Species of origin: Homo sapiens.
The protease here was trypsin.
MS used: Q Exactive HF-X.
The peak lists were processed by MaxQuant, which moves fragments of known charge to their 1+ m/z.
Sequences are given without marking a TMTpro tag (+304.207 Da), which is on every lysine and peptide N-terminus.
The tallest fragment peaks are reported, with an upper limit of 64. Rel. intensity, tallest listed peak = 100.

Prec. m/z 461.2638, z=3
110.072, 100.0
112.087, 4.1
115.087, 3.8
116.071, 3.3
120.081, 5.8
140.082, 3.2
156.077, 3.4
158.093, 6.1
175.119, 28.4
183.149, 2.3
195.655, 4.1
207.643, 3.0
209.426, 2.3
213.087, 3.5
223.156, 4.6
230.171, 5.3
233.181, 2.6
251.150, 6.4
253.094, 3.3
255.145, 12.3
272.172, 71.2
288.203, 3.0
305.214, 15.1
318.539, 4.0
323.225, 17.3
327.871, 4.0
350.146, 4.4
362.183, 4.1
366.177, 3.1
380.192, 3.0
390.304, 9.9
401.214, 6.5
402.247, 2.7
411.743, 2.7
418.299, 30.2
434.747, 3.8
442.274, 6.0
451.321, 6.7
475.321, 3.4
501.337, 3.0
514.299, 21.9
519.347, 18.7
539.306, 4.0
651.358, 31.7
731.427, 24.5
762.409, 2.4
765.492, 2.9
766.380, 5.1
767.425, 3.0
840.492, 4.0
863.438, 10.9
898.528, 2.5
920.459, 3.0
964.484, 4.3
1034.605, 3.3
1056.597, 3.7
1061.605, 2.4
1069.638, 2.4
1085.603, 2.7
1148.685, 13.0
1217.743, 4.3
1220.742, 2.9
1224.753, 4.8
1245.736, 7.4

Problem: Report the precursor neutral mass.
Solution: 1380.770 Da, i.e. (m/z − 1.00728) × 3.

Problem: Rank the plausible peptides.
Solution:
1. ITPDHLEPR 99%

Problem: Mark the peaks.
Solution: y1 +R = 175.119 | y2 +P = 272.172 | y3 +E = 401.214 | y4 +L = 514.299 | y5 +H = 651.358 | y6 +D = 766.380 | y7 +P = 863.438 | y8 +T = 964.484 | b1 +I = 418.299 | b2 +T = 519.347 | b4 +PD = 731.427 | b5(2+) +H = 434.747 | y1-NH3 = 158.093 | y2-NH3 = 255.145 | b2-H2O = 501.337 | a1 = 390.304 | internal PD = 213.087 | internal HL-CO = 223.156 | internal HL = 251.150 | internal DH = 253.094 | internal PDH = 350.146 | internal HLE-H2O = 362.183 | internal DHL = 366.177 | internal HLE = 380.192 | imm. H = 110.072 | imm. R-NH3 = 112.087 | tag ion = 305.214

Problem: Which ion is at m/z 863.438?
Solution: The peak at m/z 863.438 is assigned to y7, which represents the last 7 residues (PDHLEPR), charge 1+.

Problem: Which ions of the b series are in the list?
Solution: b1, b2, b4 and b5.

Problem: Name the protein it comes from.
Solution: Collagen alpha-1(VI) chain (COL6A1, P12109), residues 191 to 199.

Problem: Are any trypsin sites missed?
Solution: No, none.